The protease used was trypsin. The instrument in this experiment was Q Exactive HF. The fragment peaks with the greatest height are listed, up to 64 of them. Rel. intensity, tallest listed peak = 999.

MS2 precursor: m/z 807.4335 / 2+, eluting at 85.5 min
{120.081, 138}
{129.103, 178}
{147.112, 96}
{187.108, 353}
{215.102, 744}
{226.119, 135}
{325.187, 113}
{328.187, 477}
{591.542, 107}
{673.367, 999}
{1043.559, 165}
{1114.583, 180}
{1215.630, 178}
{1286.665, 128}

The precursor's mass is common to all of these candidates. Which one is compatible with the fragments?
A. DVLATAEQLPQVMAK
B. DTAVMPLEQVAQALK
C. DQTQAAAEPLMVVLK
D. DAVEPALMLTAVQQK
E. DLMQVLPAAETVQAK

DVLATAEQLPQVMAK, choice A. Ion types: b and y; matched: 8 for A, 1 for B, 1 for C, 1 for D and 1 for E.

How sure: very high, 99%
Ion assignments: y1-18 at 129.103, y1 at 147.112, a2 at 187.108, b2 at 215.102, int PQ at 226.119, int PQV at 325.187, b3 at 328.187, y6 at 673.367, y9 at 1043.559, y10 at 1114.583, y11 at 1215.630, y12 at 1286.665